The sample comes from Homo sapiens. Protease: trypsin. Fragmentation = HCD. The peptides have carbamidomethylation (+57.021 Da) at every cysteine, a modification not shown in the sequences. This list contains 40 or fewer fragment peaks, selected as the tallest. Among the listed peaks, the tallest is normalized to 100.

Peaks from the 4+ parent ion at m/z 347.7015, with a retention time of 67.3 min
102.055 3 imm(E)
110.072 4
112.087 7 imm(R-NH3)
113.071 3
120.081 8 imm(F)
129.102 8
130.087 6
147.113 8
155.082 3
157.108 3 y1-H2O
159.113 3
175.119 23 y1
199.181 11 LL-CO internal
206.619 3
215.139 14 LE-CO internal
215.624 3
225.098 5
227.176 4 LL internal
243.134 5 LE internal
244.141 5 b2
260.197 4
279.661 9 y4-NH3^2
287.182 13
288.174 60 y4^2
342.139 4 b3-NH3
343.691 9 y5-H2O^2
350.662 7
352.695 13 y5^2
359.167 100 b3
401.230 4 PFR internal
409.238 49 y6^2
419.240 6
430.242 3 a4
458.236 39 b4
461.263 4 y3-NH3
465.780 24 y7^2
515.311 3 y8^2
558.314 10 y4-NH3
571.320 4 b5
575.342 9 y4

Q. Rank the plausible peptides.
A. RSDVLLEPFRR
Certainty: almost certain, 99%
Runners-up: -